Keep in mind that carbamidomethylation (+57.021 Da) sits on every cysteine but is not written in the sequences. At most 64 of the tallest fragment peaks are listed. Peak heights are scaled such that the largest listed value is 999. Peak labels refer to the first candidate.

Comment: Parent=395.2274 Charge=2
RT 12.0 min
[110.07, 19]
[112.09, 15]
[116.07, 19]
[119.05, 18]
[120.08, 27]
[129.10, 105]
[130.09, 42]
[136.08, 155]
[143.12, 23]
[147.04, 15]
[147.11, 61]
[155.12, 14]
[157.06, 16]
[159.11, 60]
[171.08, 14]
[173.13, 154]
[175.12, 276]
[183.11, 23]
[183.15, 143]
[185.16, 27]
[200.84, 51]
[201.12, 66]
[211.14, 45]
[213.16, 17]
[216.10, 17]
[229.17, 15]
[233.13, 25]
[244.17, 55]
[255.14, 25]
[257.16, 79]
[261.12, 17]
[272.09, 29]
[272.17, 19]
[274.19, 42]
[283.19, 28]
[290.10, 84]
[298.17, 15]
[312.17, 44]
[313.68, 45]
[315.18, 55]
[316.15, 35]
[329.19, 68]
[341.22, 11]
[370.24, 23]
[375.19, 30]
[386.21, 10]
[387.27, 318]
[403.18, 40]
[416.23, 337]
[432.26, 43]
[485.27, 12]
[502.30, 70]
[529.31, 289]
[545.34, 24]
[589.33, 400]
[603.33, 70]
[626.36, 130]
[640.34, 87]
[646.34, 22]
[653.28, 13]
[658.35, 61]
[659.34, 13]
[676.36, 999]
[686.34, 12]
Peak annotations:
- 112.09: R-NH3 immonium
- 173.13: a2
- 175.12: y1
- 183.11: b2-H2O
- 185.16: int IV-CO
- 201.12: b2
- 213.16: int IV
- 257.16: y2-NH3
- 272.09: int SSD-H2O
- 274.19: y2
- 290.10: int SSD
- 316.15: int SDI
- 370.24: y3-NH3
- 375.19: a4
- 387.27: y3
- 403.18: b4
- 485.27: y4-NH3
- 502.30: y4
- 589.33: y5
- 658.35: y6-H2O
- 659.34: y6-NH3
- 676.36: y6
Potential peptides:
  ISSDIVR [95%]
  LSSDIVR [5%]
The I/L forms fit the peaks equally well.
Modified residues: none
Error: +1.3 ppm
Intensity explained: 55%
Order not fixed by the main ion series: none

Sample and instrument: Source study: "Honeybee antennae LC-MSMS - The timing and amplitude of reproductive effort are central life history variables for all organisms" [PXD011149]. The material is from Apis mellifera. The digesting enzyme was trypsin. Instrument used: Q Exactive.